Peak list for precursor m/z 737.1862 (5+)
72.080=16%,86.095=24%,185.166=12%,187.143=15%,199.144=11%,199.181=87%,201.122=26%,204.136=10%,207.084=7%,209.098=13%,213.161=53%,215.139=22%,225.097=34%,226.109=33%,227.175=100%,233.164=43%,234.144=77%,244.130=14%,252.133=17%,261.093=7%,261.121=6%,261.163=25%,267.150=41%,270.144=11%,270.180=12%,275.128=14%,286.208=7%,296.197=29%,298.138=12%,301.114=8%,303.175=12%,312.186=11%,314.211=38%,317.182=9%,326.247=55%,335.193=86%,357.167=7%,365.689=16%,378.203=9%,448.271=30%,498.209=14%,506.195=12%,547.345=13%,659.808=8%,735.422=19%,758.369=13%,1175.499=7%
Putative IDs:
1. LVTLAC[Carbamidomethyl]HHPAEFTPAVHASLDKFFSAVSTVLTSK (0.60)
Peaks accounted for:
72.080=16% Imm-V,86.095=24% Imm-L/I,185.166=12% a2+,187.143=15% none,199.144=11% none,199.181=87% none,201.122=26% none,204.136=10% none,207.084=7% none,209.098=13% none,213.161=53% b2+,215.139=22% none,225.097=34% none,226.109=33% none,227.175=100% none,233.164=43% none,234.144=77% y2+,244.130=14% none,252.133=17% internal-TPA-H2O,261.093=7% none,261.121=6% none,261.163=25% none,267.150=41% none,270.144=11% internal-TPA,270.180=12% none,275.128=14% none,286.208=7% a3+,296.197=29% b3-H2O+,298.138=12% internal-PAE,301.114=8% none,303.175=12% none,312.186=11% none,314.211=38% b3+,317.182=9% y3-H2O+,326.247=55% none,335.193=86% y3+,357.167=7% none,365.689=16% none,378.203=9% none,448.271=30% y4+,498.209=14% none,506.195=12% internal-AC[Carbamidomethyl]HH,547.345=13% y5+,659.808=8% none,735.422=19% y7+,758.369=13% none,1175.499=7% none

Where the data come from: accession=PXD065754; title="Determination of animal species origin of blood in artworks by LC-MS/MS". Conditions of this sample: extract: tryptic peptide digest. For digestion, trypsin was used. Instrument = timsTOF HT.